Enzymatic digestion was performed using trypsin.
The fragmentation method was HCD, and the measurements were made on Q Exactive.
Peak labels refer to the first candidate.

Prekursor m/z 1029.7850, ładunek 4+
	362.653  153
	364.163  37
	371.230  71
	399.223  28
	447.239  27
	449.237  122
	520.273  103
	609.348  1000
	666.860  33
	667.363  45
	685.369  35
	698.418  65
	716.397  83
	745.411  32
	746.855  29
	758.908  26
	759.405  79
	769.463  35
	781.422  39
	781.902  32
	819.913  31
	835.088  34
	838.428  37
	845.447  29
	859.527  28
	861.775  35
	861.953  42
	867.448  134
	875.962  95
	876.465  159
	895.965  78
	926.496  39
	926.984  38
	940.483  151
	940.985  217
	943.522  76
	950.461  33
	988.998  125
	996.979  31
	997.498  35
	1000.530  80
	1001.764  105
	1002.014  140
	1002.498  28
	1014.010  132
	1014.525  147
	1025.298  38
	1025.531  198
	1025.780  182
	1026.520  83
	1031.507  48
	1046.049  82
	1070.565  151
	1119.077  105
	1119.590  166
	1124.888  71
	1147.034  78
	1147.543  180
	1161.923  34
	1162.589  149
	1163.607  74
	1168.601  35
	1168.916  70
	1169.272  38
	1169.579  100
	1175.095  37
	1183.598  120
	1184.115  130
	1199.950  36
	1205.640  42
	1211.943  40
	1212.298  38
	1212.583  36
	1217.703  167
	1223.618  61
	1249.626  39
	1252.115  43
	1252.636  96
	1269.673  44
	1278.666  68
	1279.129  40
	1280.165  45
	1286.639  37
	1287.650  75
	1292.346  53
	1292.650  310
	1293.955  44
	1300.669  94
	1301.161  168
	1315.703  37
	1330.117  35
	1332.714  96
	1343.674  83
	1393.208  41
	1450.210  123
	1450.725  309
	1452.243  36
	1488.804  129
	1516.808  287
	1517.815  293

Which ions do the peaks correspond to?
[(449.237, "y4"), (520.273, "y5"), (859.527, "y8"), (1217.703, "y11"), (609.348, "y11++"), (1332.714, "y12"), (666.860, "y12++"), (716.397, "y13++"), (845.447, "y15++"), (895.965, "y16++"), (988.998, "y17++"), (1119.077, "y19++"), (1183.598, "y20++"), (1252.115, "y21++"), (835.088, "y21+++"), (1300.669, "y22++"), (867.448, "y22+++"), (1168.601, "y30+++"), (371.230, "b3"), (943.522, "b8"), (685.369, "b12++"), (1516.808, "b13"), (758.908, "b13++"), (875.962, "b15++"), (940.483, "b16++"), (1014.010, "b17++"), (1070.565, "b18++"), (1163.607, "b19++"), (1450.210, "b24++"), (1161.923, "b29+++"), (1315.703, "y12-NH3"), (1175.095, "y20-NH3++"), (926.496, "b8-NH3"), (1488.804, "a13"), (1025.531, "p-NH3++++"), (364.163, "int. PHE"), (447.239, "int. FLW"), (667.363, "y12++ 13C"), (876.465, "b15++ 13C"), (940.985, "b16++ 13C"), (1025.780, "p-NH3++++ 13C"), (1301.161, "y22++ 13C"), (1517.815, "b13 13C")]

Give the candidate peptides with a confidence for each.
IKELESSRPVETFPHEFLWTEEVN[Deamidated]SRDLLIASQSK (0.99)